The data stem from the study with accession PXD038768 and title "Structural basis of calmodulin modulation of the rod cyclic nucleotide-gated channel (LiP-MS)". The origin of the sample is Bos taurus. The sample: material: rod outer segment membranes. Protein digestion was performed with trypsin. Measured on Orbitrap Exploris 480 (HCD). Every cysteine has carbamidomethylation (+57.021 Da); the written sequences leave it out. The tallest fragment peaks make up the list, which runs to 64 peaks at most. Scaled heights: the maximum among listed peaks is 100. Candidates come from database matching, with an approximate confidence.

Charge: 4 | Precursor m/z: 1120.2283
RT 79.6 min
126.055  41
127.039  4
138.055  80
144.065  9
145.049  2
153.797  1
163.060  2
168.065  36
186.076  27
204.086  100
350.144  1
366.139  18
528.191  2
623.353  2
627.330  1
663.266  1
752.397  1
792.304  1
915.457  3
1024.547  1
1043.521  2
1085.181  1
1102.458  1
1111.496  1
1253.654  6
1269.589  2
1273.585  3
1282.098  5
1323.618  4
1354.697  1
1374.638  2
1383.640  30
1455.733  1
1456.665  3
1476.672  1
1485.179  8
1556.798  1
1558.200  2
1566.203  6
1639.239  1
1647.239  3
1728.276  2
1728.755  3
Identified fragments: 623.353 [y(5)]; 752.397 [y(6) +E]; 915.457 [y(7) +Y]; 1043.521 [y(8) +Q]; 1253.654 [y(10) +PI]; 627.330 [y(10)^2]; 1354.697 [y(11) +T]; 1455.733 [y(12) +T]; 1556.798 [y(13) +T]; 663.266 [b(5)]; 792.304 [b(6) +E]; 138.055 [HexNAc fragment oxonium]; 144.065 [HexNAc fragment oxonium]; 168.065 [HexNAc-2H2O oxonium]; 186.076 [HexNAc-H2O oxonium]; 204.086 [HexNAc oxonium]; 366.139 [HexHexNAc oxonium]; 528.191 [Hex2HexNAc oxonium]; 1282.098 [Y0^2]; 1383.640 [Y1^2]; 1456.665 [Y1+Fuc^2]; 1485.179 [Y2^2]; 1558.200 [Y2+Fuc^2]; 1566.203 [Y3^2]; 1647.239 [Y4^2]; 1728.276 [Y5^2]
Possible peptides:
1) LDCHHENTTTTPIQYEFSLTR carrying about 1915 Da of N-glycan of unsettled composition (90%)
Precursor neutral mass: 4476.884 Da